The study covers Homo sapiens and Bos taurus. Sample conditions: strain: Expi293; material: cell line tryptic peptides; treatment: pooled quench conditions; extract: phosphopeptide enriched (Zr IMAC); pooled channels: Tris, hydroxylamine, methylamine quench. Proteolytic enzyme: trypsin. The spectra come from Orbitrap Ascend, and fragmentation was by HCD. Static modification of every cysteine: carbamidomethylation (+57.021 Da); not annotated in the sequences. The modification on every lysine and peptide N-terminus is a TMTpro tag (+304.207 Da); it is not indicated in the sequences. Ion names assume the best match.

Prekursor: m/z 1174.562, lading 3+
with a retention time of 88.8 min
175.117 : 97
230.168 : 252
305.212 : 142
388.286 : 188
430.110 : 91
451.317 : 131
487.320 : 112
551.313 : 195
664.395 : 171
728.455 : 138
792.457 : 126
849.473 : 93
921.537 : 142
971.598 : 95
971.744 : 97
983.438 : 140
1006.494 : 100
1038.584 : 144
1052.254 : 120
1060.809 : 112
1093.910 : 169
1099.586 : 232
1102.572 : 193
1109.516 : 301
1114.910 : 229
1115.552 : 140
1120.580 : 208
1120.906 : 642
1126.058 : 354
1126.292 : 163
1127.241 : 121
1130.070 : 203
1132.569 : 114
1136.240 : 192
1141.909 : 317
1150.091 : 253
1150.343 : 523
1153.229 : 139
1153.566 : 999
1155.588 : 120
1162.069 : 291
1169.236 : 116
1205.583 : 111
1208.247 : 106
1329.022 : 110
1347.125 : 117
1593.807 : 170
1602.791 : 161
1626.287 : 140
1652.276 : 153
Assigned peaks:
175.117	y1+
305.212	tag ion
551.313	b2+
664.395	b3+
728.455	b4-CH4SO+
792.457	b4+
849.473	b5+
921.537	y5+
1102.572	b8-H3PO4+
1141.909	p-H3PO4+++
1153.229	p-CH4SO+++
Peptide: M[Oxidation]VIQGPSS[Phospho]PQGEAM[Oxidation]VTDVLEDQKEGR
P(correct): 45%
Other candidates: M[Oxidation]VIQGPSSPQGEAM[Oxidation]VT[Phospho]DVLEDQKEGR, probability 30%; M[Oxidation]VIQGPS[Phospho]SPQGEAM[Oxidation]VTDVLEDQKEGR, probability 15%
These differ only in where the modification sits.
Species: Homo sapiens; Precursor neutral mass: 3520.664 Da